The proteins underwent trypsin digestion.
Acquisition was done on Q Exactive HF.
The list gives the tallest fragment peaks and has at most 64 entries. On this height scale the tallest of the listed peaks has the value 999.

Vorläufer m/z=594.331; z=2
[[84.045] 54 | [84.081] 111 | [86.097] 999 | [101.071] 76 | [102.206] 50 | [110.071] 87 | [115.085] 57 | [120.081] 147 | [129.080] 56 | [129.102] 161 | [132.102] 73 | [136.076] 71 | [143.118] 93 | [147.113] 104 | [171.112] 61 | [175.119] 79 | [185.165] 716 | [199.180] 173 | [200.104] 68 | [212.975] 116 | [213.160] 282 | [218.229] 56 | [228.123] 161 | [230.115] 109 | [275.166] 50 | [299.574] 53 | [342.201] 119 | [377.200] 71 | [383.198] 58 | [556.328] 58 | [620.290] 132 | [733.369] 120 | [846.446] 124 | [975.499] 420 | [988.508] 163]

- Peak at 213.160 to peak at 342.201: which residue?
  The spacing of 129.041 matches glutamate (E), whose residue mass is 129.043.

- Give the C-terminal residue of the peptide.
  K = lysine.

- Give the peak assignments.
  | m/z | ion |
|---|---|
| 147.113 | y1 |
| 377.200 | y3 |
| 620.290 | y5 |
| 733.369 | y6 |
| 846.446 | y7 |
| 975.499 | y8 |
| 213.160 | b2 |
| 342.201 | b3 |
| 129.102 | y1-H2O |
| 185.165 | a2 |
| 84.045 | imm. E-H2O |
| 84.081 | imm. K-NH3 |
| 86.097 | imm. L/I |

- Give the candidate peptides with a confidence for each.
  {"IVELLNETEK": "99%"}

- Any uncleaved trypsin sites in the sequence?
  No site was missed.

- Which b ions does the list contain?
  b2 and b3.